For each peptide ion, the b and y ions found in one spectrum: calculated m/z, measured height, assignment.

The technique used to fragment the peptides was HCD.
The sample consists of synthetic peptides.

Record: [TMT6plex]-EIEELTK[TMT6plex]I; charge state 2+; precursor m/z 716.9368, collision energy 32
* 359.213 999 [b1]
* 472.297 420 [b2]
* 489.360 290 [y2]
* 590.407 410 [y3]
* 601.339 420 [b3]
* 651.389 909 [b7++]
* 703.492 370 [y4]
* 730.382 509 [b4]
* 832.534 290 [y5]
* 843.466 310 [b5]
* 944.514 150 [b6]
* 961.577 330 [y6]
* 1074.661 290 [y7]

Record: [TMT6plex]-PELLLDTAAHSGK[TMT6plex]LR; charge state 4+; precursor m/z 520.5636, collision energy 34
* 175.119 91 [y1]
* 309.529 45 [y6+++]
* 333.208 30 [y7+++]
* 351.745 30 [y4++]
* 356.887 30 [y8+++]
* 390.570 45 [y9+++]
* 395.261 106 [y5++]
* 428.912 30 [y10+++]
* 456.266 515 [b2]
* 463.790 257 [y6++]
* 466.607 30 [y11+++]
* 499.309 363 [y7++]
* 534.827 348 [y8++]
* 569.350 999 [b3]
* 585.351 605 [y9++]
* 642.865 954 [y10++]
* 682.434 757 [b4]
* 699.407 454 [y11++]
* 702.482 30 [y4]
* 755.949 45 [y12++]
* 789.514 91 [y5]
* 795.518 76 [b5]
* 910.545 166 [b6]
* 926.573 45 [y6]
* 997.610 30 [y7]
* 1011.592 15 [b7]

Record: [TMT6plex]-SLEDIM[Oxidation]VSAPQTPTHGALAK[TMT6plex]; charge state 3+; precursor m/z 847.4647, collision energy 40
* 317.202 140 [b1]
* 376.276 579 [y1]
* 413.261 170 [y6++]
* 447.313 310 [y2]
* 463.785 30 [y7++]
* 512.311 70 [y8++]
* 559.329 160 [b3]
* 562.835 40 [y9++]
* 631.434 170 [y4]
* 674.356 999 [b4]
* 688.456 549 [y5]
* 710.909 30 [y12++]
* 787.440 539 [b5]
* 825.514 180 [y6]
* 926.562 70 [y7]
* 934.475 180 [b6]
* 1023.615 190 [y8]
* 1033.544 60 [b7]
* 1120.576 60 [b8]
* 1124.662 30 [y9]
* 1191.613 50 [b9]
* 1349.774 50 [y11]

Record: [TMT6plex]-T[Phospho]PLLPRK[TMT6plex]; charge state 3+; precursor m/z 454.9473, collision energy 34
* 315.218 170 [y3++]
* 371.760 250 [y4++]
* 376.276 110 [y1]
* 411.184 250 [b1]
* 476.829 999 [y6++]
* 494.283 20 [b6++]
* 621.321 110 [b3]
* 629.430 10 [y3]
* 734.405 40 [b4]
* 742.514 10 [y4]

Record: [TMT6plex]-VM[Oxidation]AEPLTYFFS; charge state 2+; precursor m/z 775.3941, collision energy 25
* 253.118 571 [y2]
* 400.187 143 [y3]
* 476.274 57 [b2]
* 563.250 57 [y4]
* 664.298 29 [y5]
* 676.354 771 [b4]
* 874.435 57 [y7]
* 886.491 428 [b6]
* 987.538 742 [b7]
* 1150.602 999 [b8]
* 1297.670 485 [b9]

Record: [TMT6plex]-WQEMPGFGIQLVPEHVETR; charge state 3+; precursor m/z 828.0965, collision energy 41
* 175.119 130 [y1]
* 276.167 370 [y2]
* 321.172 120 [y5++]
* 405.209 80 [y3]
* 416.250 190 [b1]
* 434.220 80 [y7++]
* 504.278 120 [y4]
* 544.308 250 [b2]
* 641.337 330 [y5]
* 673.351 959 [b3]
* 770.379 70 [y6]
* 804.391 999 [b4]
* 867.432 849 [y7]
* 901.444 20 [b5]
* 958.465 260 [b6]
* 966.500 160 [y8]
* 1079.584 140 [y9]
* 1105.534 110 [b7]
* 1162.555 320 [b8]
* 1207.643 60 [y10]
* 1275.639 50 [b9]
* 1377.749 20 [y12]
* 1403.698 20 [b10]

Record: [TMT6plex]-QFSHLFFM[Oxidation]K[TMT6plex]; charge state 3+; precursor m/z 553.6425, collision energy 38
* 120.081 180 [imm(F)]
* 262.159 20 [y2++]
* 335.693 60 [y3++]
* 358.229 130 [b1]
* 365.198 999 [b4++]
* 376.276 260 [y1]
* 409.228 20 [y4++]
* 421.740 250 [b5++]
* 495.274 60 [b6++]
* 505.297 160 [b2]
* 523.311 120 [y2]
* 592.329 500 [b3]
* 670.380 90 [y3]
* 729.388 220 [b4]
* 817.448 50 [y4]
* 842.472 20 [b5]

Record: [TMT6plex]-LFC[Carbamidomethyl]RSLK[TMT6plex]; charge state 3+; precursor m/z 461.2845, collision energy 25
* 245.184 60 [y2++]
* 343.254 230 [b1]
* 366.750 90 [y4++]
* 376.276 999 [y1]
* 403.731 699 [b4++]
* 446.765 60 [y5++]
* 447.247 260 [b5++]
* 489.360 480 [y2]
* 490.323 400 [b2]
* 503.789 130 [b6++]
* 520.300 300 [y6++]
* 576.392 799 [y3]
* 650.353 120 [b3]

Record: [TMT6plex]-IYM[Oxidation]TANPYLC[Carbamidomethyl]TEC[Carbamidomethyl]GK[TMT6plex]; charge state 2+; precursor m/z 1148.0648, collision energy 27
* 343.254 819 [b1]
* 376.276 150 [y1]
* 433.297 280 [y2]
* 506.318 440 [b2]
* 593.328 420 [y3]
* 653.353 260 [b3]
* 678.828 80 [y9++]
* 722.370 150 [y4]
* 754.401 210 [b4]
* 823.418 250 [y5]
* 825.438 400 [b5]
* 895.410 30 [y13++]
* 939.481 999 [b6]
* 976.941 90 [y14++]
* 983.449 549 [y6]
* 1096.533 300 [y7]
* 1199.597 140 [b8]
* 1259.596 80 [y8]
* 1312.681 170 [b9]
* 1356.649 889 [y9]
* 1470.692 250 [y10]
* 1472.712 50 [b10]
* 1541.729 110 [y11]
* 1642.777 60 [y12]

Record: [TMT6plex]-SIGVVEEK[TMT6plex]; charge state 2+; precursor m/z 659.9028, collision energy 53
* 317.202 999 [b1]
* 376.276 220 [y1]
* 430.286 290 [b2]
* 487.308 899 [b3]
* 505.318 110 [y2]
* 586.376 270 [b4]
* 634.361 60 [y3]
* 685.445 50 [b5]
* 733.429 30 [y4]
* 814.487 20 [b6]

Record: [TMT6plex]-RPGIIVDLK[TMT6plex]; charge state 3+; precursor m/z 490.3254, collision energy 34
* 193.639 70 [b1++]
* 245.184 10 [y2++]
* 270.676 80 [b3++]
* 327.218 150 [b4++]
* 352.231 10 [y4++]
* 376.276 440 [y1]
* 383.760 350 [b5++]
* 386.271 70 [b1]
* 433.295 270 [b6++]
* 489.360 999 [y2]
* 542.352 20 [y8++]
* 547.350 100 [b8++]
* 604.387 719 [y3]
* 653.430 70 [b4]
* 703.455 360 [y4]
* 766.514 60 [b5]
* 816.539 60 [y5]
* 980.609 90 [b7]
* 1083.698 20 [y8]

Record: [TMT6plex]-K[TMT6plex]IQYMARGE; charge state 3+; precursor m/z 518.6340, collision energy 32
* 148.060 285 [y1]
* 205.082 357 [y2]
* 294.218 785 [b1++]
* 350.760 428 [b2++]
* 414.789 999 [b3++]
* 432.220 71 [y4]
* 496.321 928 [b4++]
* 561.841 928 [b5++]
* 563.261 285 [y5]
* 587.428 143 [b1]
* 597.359 642 [b6++]
* 726.324 500 [y6]
* 854.383 285 [y7]
* 967.467 285 [y8]

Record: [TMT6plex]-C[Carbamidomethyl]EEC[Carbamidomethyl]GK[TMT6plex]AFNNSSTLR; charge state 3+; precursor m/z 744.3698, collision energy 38
* 175.119 999 [y1]
* 288.203 120 [y2]
* 389.251 70 [y3]
* 390.201 330 [b1]
* 476.283 80 [y4]
* 519.243 260 [b2]
* 563.315 140 [y5]
* 611.802 450 [b6++]
* 647.320 350 [b7++]
* 648.286 330 [b3]
* 677.358 180 [y6]
* 712.396 140 [y11++]
* 720.854 270 [b8++]
* 777.876 230 [b9++]
* 791.401 190 [y7]
* 792.412 240 [y12++]
* 834.897 240 [b10++]
* 856.933 180 [y13++]
* 878.413 210 [b11++]
* 921.454 160 [y14++]
* 921.929 270 [b12++]
* 938.469 210 [y8]
* 972.453 110 [b13++]
* 1009.506 210 [y9]
* 1028.995 330 [b14++]

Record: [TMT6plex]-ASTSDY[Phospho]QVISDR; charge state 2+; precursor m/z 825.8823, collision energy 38
* 175.119 999 [y1]
* 290.146 130 [y2]
* 301.207 430 [b1]
* 377.178 420 [y3]
* 388.239 240 [b2]
* 489.287 180 [b3]
* 490.262 160 [y4]
* 576.319 150 [b4]
* 589.330 60 [y5]
* 691.346 689 [b5]
* 717.389 40 [y6]
* 934.376 150 [b6]
* 960.419 380 [y7]
* 1062.434 330 [b7]
* 1075.446 50 [y8]
* 1161.503 250 [b8]
* 1162.478 180 [y9]
* 1263.525 60 [y10]
* 1274.587 80 [b9]
* 1350.557 140 [y11]
* 1476.646 160 [b11]